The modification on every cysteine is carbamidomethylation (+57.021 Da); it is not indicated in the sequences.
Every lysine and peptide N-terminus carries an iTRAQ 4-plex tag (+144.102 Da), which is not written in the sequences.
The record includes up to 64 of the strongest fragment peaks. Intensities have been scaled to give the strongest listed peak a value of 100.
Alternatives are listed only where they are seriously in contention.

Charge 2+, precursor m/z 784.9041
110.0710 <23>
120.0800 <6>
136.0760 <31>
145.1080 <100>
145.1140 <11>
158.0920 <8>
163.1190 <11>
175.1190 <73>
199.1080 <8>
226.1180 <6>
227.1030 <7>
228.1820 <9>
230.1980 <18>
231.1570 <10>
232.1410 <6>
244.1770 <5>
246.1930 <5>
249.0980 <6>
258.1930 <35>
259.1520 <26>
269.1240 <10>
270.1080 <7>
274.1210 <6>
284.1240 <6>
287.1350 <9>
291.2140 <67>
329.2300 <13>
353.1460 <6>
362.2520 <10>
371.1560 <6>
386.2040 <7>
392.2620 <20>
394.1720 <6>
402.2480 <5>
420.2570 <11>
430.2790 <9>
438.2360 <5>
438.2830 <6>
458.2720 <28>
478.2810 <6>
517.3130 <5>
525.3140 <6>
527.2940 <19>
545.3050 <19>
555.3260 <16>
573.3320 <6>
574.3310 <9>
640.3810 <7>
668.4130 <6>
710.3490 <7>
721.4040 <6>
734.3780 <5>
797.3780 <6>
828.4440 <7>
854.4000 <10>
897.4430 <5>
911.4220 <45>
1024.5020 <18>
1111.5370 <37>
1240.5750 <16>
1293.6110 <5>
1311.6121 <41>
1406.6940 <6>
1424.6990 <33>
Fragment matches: 136.0760 immonium Y, 145.1080 whole tag, 158.0920 y1-NH3, 175.1190 y1, 230.1980 a1, 258.1930 b1, 287.1350 y2-NH3, 329.2300 b2, 386.2040 y3-NH3, 430.2790 a3, 458.2720 b3, 517.3130 a4, 527.2940 b4-H2O, 545.3050 b4, 640.3810 b5-H2O, 710.3490 y6, 797.3780 y7, 854.4000 y8, 911.4220 y9, 1024.5020 y10, 1111.5370 y11, 1240.5750 y12, 1293.6110 y13-H2O, 1311.6121 y13
ID: IAESLGGSGYSVER (very strong)
Mods: only the fixed ones
Explained intensity: 57%
Protein match: Protein EFR3 homolog A (Efr3a, Q8BG67)
Position in protein: 663-676
Observed mass: 1567.794 Da

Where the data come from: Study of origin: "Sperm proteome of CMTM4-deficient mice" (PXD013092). Taxon: Mus musculus. Experimental condition: material: sperm; itraq mix: Cmtm4 knockout and wild type. The enzyme used for digestion was trypsin. Source instrument: Q Exactive.